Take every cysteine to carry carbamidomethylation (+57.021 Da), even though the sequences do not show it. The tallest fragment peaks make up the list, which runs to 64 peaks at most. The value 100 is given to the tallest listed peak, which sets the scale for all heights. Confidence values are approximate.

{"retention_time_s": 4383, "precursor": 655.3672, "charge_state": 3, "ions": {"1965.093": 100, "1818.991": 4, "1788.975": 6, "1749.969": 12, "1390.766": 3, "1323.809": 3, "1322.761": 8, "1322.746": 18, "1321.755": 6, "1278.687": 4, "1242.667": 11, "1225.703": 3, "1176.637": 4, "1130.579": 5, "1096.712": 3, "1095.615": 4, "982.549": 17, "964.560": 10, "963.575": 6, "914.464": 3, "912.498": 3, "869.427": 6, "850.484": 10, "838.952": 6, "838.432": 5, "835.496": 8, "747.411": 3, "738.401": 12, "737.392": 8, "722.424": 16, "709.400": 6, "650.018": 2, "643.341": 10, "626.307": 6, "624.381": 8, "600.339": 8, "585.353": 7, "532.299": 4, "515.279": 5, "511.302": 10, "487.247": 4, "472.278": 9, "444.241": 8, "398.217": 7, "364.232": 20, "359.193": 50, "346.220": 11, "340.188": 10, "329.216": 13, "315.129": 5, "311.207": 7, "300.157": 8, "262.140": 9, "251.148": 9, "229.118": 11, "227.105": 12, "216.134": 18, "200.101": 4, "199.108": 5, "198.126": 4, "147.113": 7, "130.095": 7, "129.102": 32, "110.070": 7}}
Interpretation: SKLDAQPELFIHIIPDK, probability 99%
Precursor mass error: +1.0 ppm | Bond coverage: 13 of 16 | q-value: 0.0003 | Observed mass: 1963.080 Da | Residues whose order the peaks leave open: S1-K2, P7-E8, L9-F10
Labelled peaks:
110.070 Imm-H
129.102 y1-H2O+
147.113 y1+
198.126 b2-H2O+
199.108 b2-NH3+
216.134 b2+
262.140 y2+
300.157 LDA internal
311.207 b3-H2O+
315.129 DAQ internal
329.216 b3+
340.188 PEL internal
359.193 y3+
364.232 IHI internal
398.217 FIH internal
444.241 b4+
472.278 y4+
511.302 LFIH internal
515.279 b5+
585.353 y5+
600.339 PELFI internal
626.307 b6-NH3+
643.341 b6+
722.424 y6+
737.392 PELFIH internal
738.401 b13-NH3++
835.496 y7+
869.427 b8+
964.560 y8-H2O+
982.549 p++
1242.667 b11+
1321.755 y11+
1322.761 y11+ isotope

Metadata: Experimental condition: organism: Hordeum vulgare; material: seed embryo; extract: phosphopeptide enrichment (HAMMOC). Enzyme used for proteolysis: trypsin. Instrument for these spectra: TripleTOF 5600.